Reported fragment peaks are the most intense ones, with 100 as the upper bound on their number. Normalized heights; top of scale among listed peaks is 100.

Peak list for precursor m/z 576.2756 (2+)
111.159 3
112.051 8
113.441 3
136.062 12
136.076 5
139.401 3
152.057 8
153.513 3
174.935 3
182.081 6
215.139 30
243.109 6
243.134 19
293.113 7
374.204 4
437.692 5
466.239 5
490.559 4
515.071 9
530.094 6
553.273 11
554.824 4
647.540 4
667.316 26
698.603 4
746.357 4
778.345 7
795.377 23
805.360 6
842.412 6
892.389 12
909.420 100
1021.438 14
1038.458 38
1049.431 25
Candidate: IENQNSRQY
Match confidence: confident
Mods: none | Molecular formula: C47H74N16O18 | Calculated mass: 1150.5367 Da | Error: -0.0 ppm | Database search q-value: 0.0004 | Taxon: Homo sapiens | Precursor neutral mass: 1150.537 Da | Stretches of unproven order: none
Peak identities:
136.076: imm. Y
182.081: y1
215.139: a2
243.109: int. NQ
243.134: b2
293.113: y2-NH3
466.239: y3
553.273: y4
667.316: y5
778.345: y6-NH3
795.377: y6
842.412: b7
892.389: y7-NH3
909.420: y7
1021.438: y8-NH3
1038.458: y8

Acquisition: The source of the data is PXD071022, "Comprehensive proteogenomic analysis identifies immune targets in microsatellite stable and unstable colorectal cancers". The sample was obtained from Homo sapiens. Sample conditions: material: primary tumor tissue (rectum); clinical group: rectum adenocarcinoma; extract: HLA class I peptides (W6/32 immunoprecipitation). The analysis was done without digesting the sample with a protease. Instrument | Orbitrap Ascend.